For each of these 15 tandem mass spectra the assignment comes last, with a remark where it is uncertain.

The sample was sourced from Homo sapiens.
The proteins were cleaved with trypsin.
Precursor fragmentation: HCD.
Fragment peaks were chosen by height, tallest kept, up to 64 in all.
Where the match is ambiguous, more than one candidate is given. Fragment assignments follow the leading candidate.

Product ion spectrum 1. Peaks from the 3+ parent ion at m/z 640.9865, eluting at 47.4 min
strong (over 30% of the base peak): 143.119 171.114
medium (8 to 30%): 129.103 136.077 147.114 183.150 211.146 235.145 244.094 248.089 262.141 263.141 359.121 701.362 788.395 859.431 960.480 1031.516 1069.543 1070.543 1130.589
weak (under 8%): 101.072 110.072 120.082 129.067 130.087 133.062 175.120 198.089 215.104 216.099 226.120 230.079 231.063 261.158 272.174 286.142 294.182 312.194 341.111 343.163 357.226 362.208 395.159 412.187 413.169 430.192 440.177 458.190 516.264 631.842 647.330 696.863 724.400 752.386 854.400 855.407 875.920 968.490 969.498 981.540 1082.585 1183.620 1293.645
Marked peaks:
y1 +K 147.11
y2 +D 262.14
y6 701.36
y7 +S 788.40
y8 +A 859.43
y9 +T 960.48
y10 +A 1031.52
y10(2+) 516.26
y11 +V 1130.59
y12 +Y 1293.65
y12(2+) 647.33
y13(2+) +V 696.86
y16(2+) +DN(+0.98)Q 875.92
b2 +AV 171.11
b3 +D 286.14
y1-18 129.10
y1-17 130.09
y14-17(2+) 752.39
a2 143.12
internal VD 215.10
internal N(+0.98)Q-28 216.10
internal DN(+0.98) 231.06
internal VY-28 235.15
internal N(+0.98)Q 244.09
internal VY 263.14
internal N(+0.98)QV 343.16
internal DN(+0.98)Q 359.12
internal VYV 362.21
internal VDN(+0.98)Q 458.19
immonium Q 101.07
immonium Y 136.08
Interpretation: AVDN(+0.98)QVYVATASPARDDK
Match probability: 0.50
Next best: AVDNQ(+0.98)VYVATASPARDDK 0.45

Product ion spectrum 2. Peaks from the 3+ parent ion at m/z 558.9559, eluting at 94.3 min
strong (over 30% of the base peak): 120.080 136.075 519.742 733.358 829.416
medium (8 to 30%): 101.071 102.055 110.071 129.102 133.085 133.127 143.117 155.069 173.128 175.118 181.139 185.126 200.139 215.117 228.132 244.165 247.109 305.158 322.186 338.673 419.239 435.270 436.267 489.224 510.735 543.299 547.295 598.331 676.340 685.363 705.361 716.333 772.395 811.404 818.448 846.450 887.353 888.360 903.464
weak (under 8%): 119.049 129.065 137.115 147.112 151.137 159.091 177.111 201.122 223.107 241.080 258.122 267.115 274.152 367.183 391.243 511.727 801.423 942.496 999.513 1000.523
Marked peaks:
y1 +R 175.12
y2 +F 322.19
y3 +L 435.27
y4 +Y 598.33
y5 +S 685.36
y6 +S 772.40
y7 +G 829.42
y8 +I 942.50
y9 +G 999.51
b3 +RYV 419.24
b4 +Q 547.30
b4(2+) 274.15
b5 +E 676.34
b5(2+) 338.67
b6 +G 733.36
b6(2+) 367.18
b7 +I 846.45
b8 +G 903.46
y2-17 305.16
y7-18 811.40
b6-17 716.33
a3 391.24
a6 705.36
a7 818.45
internal VQ-28 200.14
internal VQ 228.13
immonium Q 101.07
immonium E 102.06
immonium F 120.08
immonium Y 136.08
y9 M+1 1000.52
Interpretation: RYVQEGIGSSYLFR
Match probability: 0.99
Modifications: none | Error: -4.0 ppm | Bonds covered: 11 of 13 | Order not shown by the fragments: R1-V3

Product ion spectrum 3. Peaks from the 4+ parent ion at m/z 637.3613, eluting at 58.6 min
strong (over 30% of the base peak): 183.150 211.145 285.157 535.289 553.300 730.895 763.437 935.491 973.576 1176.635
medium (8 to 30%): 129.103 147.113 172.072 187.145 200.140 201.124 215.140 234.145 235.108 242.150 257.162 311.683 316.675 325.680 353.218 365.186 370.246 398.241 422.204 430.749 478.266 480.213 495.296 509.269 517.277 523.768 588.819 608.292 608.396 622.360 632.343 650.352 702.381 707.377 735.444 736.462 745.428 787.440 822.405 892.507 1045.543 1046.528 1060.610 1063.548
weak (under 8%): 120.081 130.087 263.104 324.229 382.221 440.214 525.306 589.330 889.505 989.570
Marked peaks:
y1 +K 147.11
y2 +S 234.15
y3 +M 365.19
y4 +D 480.21
y6 +VK 707.38
y7 +D 822.41
y8 +L 935.49
y9 +Q 1063.55
y10 +L 1176.64
y10(2+) 588.82
y12(2+) +NI 702.38
y13(2+) +G 730.90
y14(2+) +I 787.44
y16(2+) +PI 892.51
b2 +LP 211.15
b6 553.30
b7 +P 650.35
b8 +L 763.44
b10 +PI 973.58
y1-18 129.10
y1-17 130.09
y9-18 1045.54
y9-17 1046.53
y9-17(2+) 523.77
b6-18 535.29
b7-18 632.34
b8-18 745.43
a2 183.15
a6 525.31
a7 622.36
a8 735.44
internal GN 172.07
internal LQ 242.15
internal IGN 285.16
internal LPI 324.23
internal IIGN 398.24
internal PSGPT 440.21
internal PIIGN 495.30
Interpretation: LPSGPTPLPIIGNILQLDVKDMSK
Match probability: 0.90
Next best: PLSGPTPLPIIGNILQLDVKDMSK 0.10
Modifications: none | Error: -1.1 ppm | Bonds covered: 16 of 23 | Order not shown by the fragments: L1-P2, S3-T6, P9-I10, N13-I14, V19-K20

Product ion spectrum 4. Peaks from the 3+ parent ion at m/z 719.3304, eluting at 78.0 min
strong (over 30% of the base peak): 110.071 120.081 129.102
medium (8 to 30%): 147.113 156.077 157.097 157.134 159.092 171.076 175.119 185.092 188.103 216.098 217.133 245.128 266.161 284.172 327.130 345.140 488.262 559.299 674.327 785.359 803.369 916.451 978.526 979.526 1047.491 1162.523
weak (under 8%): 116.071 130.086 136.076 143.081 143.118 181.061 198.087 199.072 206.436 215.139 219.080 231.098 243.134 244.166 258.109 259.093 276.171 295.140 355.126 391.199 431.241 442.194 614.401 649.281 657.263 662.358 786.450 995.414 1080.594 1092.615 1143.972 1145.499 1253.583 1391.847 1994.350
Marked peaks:
y1 +K 147.11
y2 +H 284.17
y3 +F 431.24
y4 +G 488.26
y5 +A 559.30
y6 +D 674.33
y7 +E 803.37
y8 +I 916.45
y9 +M 1047.49
y10 +D 1162.52
b2 +FP 245.13
y1-18 129.10
y1-17 130.09
y2-18 266.16
y7-18 785.36
y10-17 1145.50
a2 217.13
internal PS-28 157.10
internal PS 185.09
internal SQ-28 188.10
internal SQ-18 198.09
internal IE-28 215.14
internal SQ 216.10
internal EE-28 231.10
internal IE 243.13
internal QE 258.11
internal EE 259.09
internal FK 276.17
internal SQE-18 327.13
internal SQE 345.14
internal FKD 391.20
internal PSQE 442.19
immonium H 110.07
immonium F 120.08
Interpretation: FPSQEEFKDMIEDAGFHK isolated at M+1
Match probability: 0.90
Modifications: none | Bonds covered: 11 of 17 | Order not shown by the fragments: F1-P2, S3-K8

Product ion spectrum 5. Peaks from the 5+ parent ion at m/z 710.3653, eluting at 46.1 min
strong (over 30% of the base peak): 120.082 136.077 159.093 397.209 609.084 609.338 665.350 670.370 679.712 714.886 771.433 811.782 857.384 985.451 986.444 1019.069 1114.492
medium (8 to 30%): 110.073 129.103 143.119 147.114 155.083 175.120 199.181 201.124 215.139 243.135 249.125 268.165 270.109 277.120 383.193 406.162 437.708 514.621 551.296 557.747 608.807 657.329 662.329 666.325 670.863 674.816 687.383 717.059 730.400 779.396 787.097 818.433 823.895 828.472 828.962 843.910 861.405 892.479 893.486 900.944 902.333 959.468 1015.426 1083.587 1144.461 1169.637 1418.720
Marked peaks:
y1 +R 175.12
y6 730.40
y9(2+) +QKD 551.30
y10(2+) +D 608.81
y11(2+) +L 665.35
y12(2+) +V 714.89
y13(2+) +I 771.43
y13(3+) 514.62
y18(2+) 1019.07
y18(3+) 679.71
y19(2+) +E 1083.59
y22(3+) +PGL 811.78
b2 +IT 215.14
b8 857.38
b9 +Q 985.45
b10 +E 1114.49
b10(2+) 557.75
internal PG 155.08
internal LE 243.14
internal TF 249.13
internal PGL 268.17
internal PGD 270.11
internal PGDI 383.19
internal EPGL 397.21
immonium H 110.07
immonium F 120.08
Interpretation: ITFHGEGDQEPGLEPGDIIIVLDQKDHAVFTR isolated at M+1
Match probability: 0.90
Modifications: none | Bonds covered: 13 of 31 | Order not shown by the fragments: I1-T2, F3-D8, P11-L13, P15-I19, Q24-D26, H27-T31

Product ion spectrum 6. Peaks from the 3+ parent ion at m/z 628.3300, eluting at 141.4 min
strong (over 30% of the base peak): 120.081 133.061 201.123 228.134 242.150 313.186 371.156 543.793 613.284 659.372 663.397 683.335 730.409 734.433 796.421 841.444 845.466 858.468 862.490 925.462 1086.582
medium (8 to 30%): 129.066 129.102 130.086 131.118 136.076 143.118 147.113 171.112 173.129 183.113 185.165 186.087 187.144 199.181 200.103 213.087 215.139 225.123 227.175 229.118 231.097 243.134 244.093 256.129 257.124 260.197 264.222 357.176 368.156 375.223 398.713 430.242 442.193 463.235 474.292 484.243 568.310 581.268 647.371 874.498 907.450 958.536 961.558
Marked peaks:
y1 +K 147.11
y2 +L 260.20
y3 +D 375.22
y4 +V 474.29
y6 +GQ 659.37
y7 +A 730.41
y8 +Q 858.47
y10 +EV 1086.58
y10(2+) 543.79
b2 +IQ 242.15
b3 +A 313.19
b6 +PSA 568.31
b7 +D 683.34
b8 +L 796.42
b9 +E 925.46
y1-18 129.10
y1-17 130.09
y8-17 841.44
b2-17 225.12
b9-18 907.45
internal AG 129.07
internal GQ 186.09
internal QA 200.10
internal DL-28 201.12
internal LE-28 215.14
internal VQ 228.13
internal DL 229.12
internal LE 243.13
internal APS 256.13
internal QAG 257.12
internal EVQ 357.18
internal PSAD 371.16
internal PSADL 484.24
internal PSADLE 613.28
Interpretation: IQAPSADLEVQAGQVDLK isolated at M+1
Match probability: 0.90
Modifications: none | Bonds covered: 13 of 17 | Order not shown by the fragments: I1-Q2, P4-A6, G13-Q14

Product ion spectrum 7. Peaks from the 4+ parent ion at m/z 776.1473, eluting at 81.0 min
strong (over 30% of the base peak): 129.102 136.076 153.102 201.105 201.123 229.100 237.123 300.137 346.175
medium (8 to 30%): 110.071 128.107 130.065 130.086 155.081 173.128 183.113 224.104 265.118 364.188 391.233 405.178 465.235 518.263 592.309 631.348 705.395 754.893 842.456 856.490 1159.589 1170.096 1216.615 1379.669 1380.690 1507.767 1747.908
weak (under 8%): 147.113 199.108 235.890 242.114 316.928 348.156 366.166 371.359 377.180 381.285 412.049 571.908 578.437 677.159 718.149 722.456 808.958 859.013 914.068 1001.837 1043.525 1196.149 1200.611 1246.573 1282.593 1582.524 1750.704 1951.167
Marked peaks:
y1 +K 147.11
y3 +PF 391.23
y6 +GGS 592.31
y7 +I 705.40
y8 +H 842.46
y11 +GPY 1159.59
y12 +G 1216.62
y13 +Y 1379.67
y14 +K 1507.77
b2 +VT 201.12
b3 +Y 364.19
b4 +T 465.24
y1-18 129.10
y1-17 130.09
y5-17 518.26
b2-18 183.11
b3-18 346.18
a2 173.13
internal PG 155.08
internal TP 199.11
internal PM-28 201.11
internal PGS-18 224.10
internal PM 229.10
internal TY-28 237.12
internal PGS 242.11
internal TY 265.12
internal PMA 300.14
internal TYT-18 348.16
internal TYT 366.17
internal PGSY 405.18
internal PGSYLI 631.35
immonium H 110.07
immonium Y 136.08
Interpretation: VTYTPMAPGSYLISIKYGGPYHIGGSPFK
Match probability: 0.90
Modifications: none | Error: -4.2 ppm | Bonds covered: 12 of 28 | Order not shown by the fragments: V1-T2, P5-I15, G19-Y21, G24-S26, P27-F28

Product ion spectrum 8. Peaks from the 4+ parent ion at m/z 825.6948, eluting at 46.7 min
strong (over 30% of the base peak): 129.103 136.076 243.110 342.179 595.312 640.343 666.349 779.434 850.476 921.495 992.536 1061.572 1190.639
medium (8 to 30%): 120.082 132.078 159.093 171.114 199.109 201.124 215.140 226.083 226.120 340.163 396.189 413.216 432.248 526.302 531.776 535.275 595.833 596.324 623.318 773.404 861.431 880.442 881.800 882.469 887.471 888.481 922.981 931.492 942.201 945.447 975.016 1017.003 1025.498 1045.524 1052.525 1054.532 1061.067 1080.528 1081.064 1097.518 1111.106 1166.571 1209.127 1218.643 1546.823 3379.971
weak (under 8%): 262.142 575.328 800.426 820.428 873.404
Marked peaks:
y2 +DK 262.14
y4 +GL 432.25
y5 +Y 595.31
y6 +A 666.35
y7 +I 779.43
y8 +A 850.48
y10 +AA 992.54
y12 +PT 1190.64
y12(2+) 595.83
y15 +INE 1546.82
b11 1045.52
y1-18 129.10
immonium Y 136.08
Interpretation: Q(+0.98)ATKDAGTITGLNVLRIINEPTAAAIAYGLDK
Match probability: 0.75
Next best: QATKDAGTITGLN(+0.98)VLRIINEPTAAAIAYGLDK 0.05

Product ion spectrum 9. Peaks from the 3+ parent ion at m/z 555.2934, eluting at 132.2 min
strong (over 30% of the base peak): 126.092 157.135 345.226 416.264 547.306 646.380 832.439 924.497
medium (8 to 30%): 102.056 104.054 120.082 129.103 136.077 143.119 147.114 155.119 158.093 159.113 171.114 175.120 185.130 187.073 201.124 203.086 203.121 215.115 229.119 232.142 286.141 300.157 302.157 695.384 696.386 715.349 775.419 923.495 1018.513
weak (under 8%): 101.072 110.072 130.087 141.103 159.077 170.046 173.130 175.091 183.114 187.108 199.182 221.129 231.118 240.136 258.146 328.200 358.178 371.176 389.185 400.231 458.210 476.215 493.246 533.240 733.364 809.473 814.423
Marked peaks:
y1 +R 175.12
y2 +G 232.14
y3 +I 345.23
y4 +A 416.26
y5 +M 547.31
y6 +V 646.38
y7 +E 775.42
b3 +(+42.01)-IGS 300.16
b7 733.36
y1-17 158.09
y2-17 215.12
y3-17 328.20
b7-18 715.35
b7-18(2+) 358.18
b8-18 814.42
a2 185.13
precursor(2+) 832.44
internal IG-28 143.12
internal GE-28 159.08
internal SV-28 159.11
internal IG 171.11
internal MA-28 175.09
internal GE 187.07
internal SV 187.11
internal EV-28 201.12
internal MA 203.09
internal VM-28 203.12
internal EV 229.12
internal VM 231.12
internal VGE 286.14
internal VMA 302.16
immonium E 102.06
immonium M 104.05
Interpretation: (+42.01)-IGSSMKSVGEVMAIGR
Match probability: 0.50
Next best: IGSSMK(+42.01)SVGEVMAIGR 0.45

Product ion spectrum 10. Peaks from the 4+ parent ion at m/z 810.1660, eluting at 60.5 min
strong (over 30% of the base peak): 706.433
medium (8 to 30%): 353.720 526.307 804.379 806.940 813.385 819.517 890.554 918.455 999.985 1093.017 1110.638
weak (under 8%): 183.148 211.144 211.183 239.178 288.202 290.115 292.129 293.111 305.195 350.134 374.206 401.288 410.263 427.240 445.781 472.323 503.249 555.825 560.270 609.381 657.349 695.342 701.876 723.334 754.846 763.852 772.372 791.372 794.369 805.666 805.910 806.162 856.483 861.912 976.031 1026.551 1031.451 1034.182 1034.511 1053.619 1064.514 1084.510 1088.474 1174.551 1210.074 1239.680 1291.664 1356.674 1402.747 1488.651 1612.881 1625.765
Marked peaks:
y2 +LR 288.20
y3 +I 401.29
y4 +A 472.32
y5 +H 609.38
y5(2+) 305.20
y6 +P 706.43
y6(2+) 353.72
y7 +L 819.52
y7(2+) 410.26
y8 +A 890.55
y8(2+) 445.78
y9 +Y 1053.62
y10 +G 1110.64
y10(2+) 555.83
y11 +E 1239.68
y12 +Y 1402.75
y12(2+) 701.88
y14 +PI 1612.88
y14(2+) 806.94
y15(2+) +V 856.48
b15(2+) 763.85
b16 +V 1625.77
b16(2+) 813.39
b17(2+) +P 861.91
b18(2+) +I 918.46
b19(2+) +Y 999.99
b20(2+) +E 1064.51
b21(2+) +G 1093.02
b22(2+) +Y 1174.55
b23(2+) +A 1210.07
b15-18(2+) 754.85
b16-18(2+) 804.38
precursor-18(4+) 805.67
precursor-17(4+) 805.91
internal PI-28 183.15
internal PI 211.14
internal GYA 292.13
internal YE 293.11
internal YEG 350.13
internal PIY 374.21
internal PIYE 503.25
internal PIYEG 560.27
internal PIYEGY 723.33
precursor-17(4+) M+1 806.16
Interpretation: (+42.01)-TTGIVMDSGDGVTHIVPIYEGYALPHAILR
Match probability: 0.90
Modifications: acetylation on the N-terminus | Error: -5.9 ppm | Bonds covered: 14 of 29 | Order not shown by the fragments: T1-I15, L29-R30

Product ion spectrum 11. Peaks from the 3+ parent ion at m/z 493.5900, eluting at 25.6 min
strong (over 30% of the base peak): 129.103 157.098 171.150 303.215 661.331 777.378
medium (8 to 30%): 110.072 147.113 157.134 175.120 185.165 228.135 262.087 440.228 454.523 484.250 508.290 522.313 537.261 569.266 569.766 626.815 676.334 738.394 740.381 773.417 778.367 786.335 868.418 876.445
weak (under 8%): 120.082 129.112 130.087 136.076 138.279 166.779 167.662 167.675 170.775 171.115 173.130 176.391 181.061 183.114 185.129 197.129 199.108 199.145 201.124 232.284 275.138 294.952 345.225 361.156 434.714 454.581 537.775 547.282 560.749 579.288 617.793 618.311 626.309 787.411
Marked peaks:
y1 +R 175.12
y2 +K 303.22
y4 +ED 547.28
y5 +E 676.33
y6 +T 777.38
y7 +V 876.45
y9(2+) +N(+0.98)F 569.77
y10(2+) +I 626.31
b2 +GV 157.10
b3 +A 228.14
a2 129.10
internal AI-28 157.13
internal VA 171.12
internal VT-28 173.13
internal VT-18 183.11
internal AI 185.13
internal VT 201.12
immonium F 120.08
y10(2+) M+1 626.82
Interpretation: GVAIN(+0.98)FVTEEDKR
Match probability: 0.99
Modifications: deamidation on N5 | Error: +4.7 ppm | Bonds covered: 9 of 12 | Order not shown by the fragments: G1-V2, N5-F6, E10-D11

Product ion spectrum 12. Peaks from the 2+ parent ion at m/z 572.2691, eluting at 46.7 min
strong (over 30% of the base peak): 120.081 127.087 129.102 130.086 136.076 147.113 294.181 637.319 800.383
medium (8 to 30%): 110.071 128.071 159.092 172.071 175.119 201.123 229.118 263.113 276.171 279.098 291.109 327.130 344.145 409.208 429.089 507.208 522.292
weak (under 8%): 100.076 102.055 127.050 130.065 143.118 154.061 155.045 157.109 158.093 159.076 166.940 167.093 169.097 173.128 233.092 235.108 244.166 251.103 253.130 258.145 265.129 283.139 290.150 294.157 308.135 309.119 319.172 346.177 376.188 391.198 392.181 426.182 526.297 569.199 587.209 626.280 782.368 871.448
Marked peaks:
y1 +K 147.11
y2 +F 294.18
y3 +D 409.21
y4 +L 522.29
y5 +D 637.32
y6 +Y 800.38
y1-18 129.10
y1-17 130.09
y2-18 276.17
y3-18 391.20
y3-17 392.18
y6-18 782.37
b3-17 327.13
internal DL-28 201.12
internal DL 229.12
internal YD-28 251.10
internal YD 279.10
internal DLD 344.15
internal LDF 376.19
internal YDLD 507.21
immonium F 120.08
immonium Y 136.08
Interpretation: (+43.01)-N(+0.98)GKYDLDFK
Match probability: 0.90
Next best: N(+0.98)GK(+43.01)YDLDFK 0.10
Modifications: carbamylation on the N-terminus and deamidation on N1 | Error: -0.7 ppm | Bonds covered: 6 of 8 | Order not shown by the fragments: N1-K3

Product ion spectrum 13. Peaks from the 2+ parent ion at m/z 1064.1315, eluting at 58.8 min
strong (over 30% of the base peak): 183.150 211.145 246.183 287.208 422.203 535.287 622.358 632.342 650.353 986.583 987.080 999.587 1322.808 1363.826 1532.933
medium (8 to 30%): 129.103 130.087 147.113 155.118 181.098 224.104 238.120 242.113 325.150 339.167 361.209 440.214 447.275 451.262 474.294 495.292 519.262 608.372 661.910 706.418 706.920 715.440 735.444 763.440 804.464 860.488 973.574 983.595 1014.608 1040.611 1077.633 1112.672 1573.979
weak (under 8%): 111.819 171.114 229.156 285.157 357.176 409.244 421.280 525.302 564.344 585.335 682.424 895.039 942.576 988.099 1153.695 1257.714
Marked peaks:
y1 +K 147.11
y2 +V 246.18
y3 +D 361.21
y4 +L 474.29
y6 +LQ 715.44
y9 +GNI 999.59
y10 +I 1112.67
y12 +PI 1322.81
y12(2+) 661.91
y14 +PL 1532.93
y19(2+) 986.58
y1-18 129.10
y1-17 130.09
y2-17 229.16
internal PSG-18 224.10
internal PSG 242.11
internal IGN 285.16
internal PSGP 339.17
internal QLD 357.18
internal PTPL 409.24
internal PLPI 421.28
internal PSGPT 440.21
internal PIIGN 495.29
y19(2+) M+1 987.08
Interpretation: (+42.01)-LPSGPTPLPIIGNILQLDVK
Match probability: 0.99
Modifications: acetylation on the N-terminus | Error: +6.3 ppm | Bonds covered: 10 of 19 | Order not shown by the fragments: P2-T6, P7-L8, P9-I10, G12-I14, L15-Q16

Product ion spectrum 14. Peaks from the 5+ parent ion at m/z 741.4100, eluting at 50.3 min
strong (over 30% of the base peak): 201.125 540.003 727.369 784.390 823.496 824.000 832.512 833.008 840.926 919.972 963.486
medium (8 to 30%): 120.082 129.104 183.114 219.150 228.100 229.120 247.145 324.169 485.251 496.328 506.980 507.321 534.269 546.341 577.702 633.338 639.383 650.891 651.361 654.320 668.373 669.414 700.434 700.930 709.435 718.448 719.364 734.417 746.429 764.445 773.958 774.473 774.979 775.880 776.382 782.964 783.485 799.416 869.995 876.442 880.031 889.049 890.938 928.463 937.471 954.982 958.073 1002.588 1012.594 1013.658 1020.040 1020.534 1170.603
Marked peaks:
y4 496.33
y6 +GD 668.37
y7 +M 799.42
y8 +E 928.46
y10 +NK 1170.60
y12(2+) +PW 727.37
y12(3+) 485.25
y13(2+) +N 784.39
y14(2+) +L 840.93
y15(2+) +A 876.44
y16(2+) +S 919.97
y17(2+) +S 963.49
y18(2+) +L 1020.04
b2 +EV 229.12
b6 651.36
b7 +I 764.45
b13(2+) 709.44
b14(2+) +F 782.96
b15(2+) +V 832.51
b16(2+) +L 889.05
y1-18 129.10
y13-17(2+) 775.88
y17-17(2+) 954.98
b5-18 534.27
b6-18 633.34
b7-18 746.43
b9-18 1002.59
b12-18(2+) 650.89
b13-18(2+) 700.43
b13-17(2+) 700.93
b14-18(2+) 773.96
b15-18(2+) 823.50
b15-17(2+) 824.00
b16-18(2+) 880.03
a2 201.13
internal VF-28 219.15
internal VF 247.15
internal VSH 324.17
immonium F 120.08
y13-17(2+) M+1 776.38
b15(2+) M+1 833.01
y18(2+) M+1 1020.53
Interpretation: EVVSHVIKQGKIVFVLSSALNPWNKEMGDHLVK isolated at M+1
Match probability: 0.90
Modifications: none | Bonds covered: 17 of 32 | Order not shown by the fragments: E1-V2, V3-V6, K8-V13, P22-W23, N24-K25, G28-D29, H30-K33

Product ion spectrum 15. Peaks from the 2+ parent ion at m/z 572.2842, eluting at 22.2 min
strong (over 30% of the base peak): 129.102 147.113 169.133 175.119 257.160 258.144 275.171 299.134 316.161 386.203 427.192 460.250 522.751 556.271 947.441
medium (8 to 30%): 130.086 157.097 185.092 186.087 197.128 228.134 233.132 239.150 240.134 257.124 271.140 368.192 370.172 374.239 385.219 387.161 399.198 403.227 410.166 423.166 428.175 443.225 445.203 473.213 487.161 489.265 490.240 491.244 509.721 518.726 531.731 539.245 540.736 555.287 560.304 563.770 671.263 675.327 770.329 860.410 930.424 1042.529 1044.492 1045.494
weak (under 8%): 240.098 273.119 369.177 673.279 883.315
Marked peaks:
y1 +K 147.11
y2 +Q 275.17
y3 +V 374.24
y4 +D 489.27
y5 +A 560.30
y6 +N(+0.98) 675.33
y8 +GQ 860.41
y9 +S 947.44
y10 +P 1044.49
y10(2+) 522.75
b2 +VP 197.13
b8 770.33
y1-18 129.10
y1-17 130.09
y2-18 257.16
y2-17 258.14
a2 169.13
precursor-17(2+) 563.77
internal SGQ 273.12
internal PSGQ 370.17
y10 M+1 1045.49
Interpretation: VPSGQN(+0.98)ADVQK
Match probability: 0.95
Modifications: deamidation on N6 | Error: -2.6 ppm | Bonds covered: 9 of 10 | Order not shown by the fragments: G4-Q5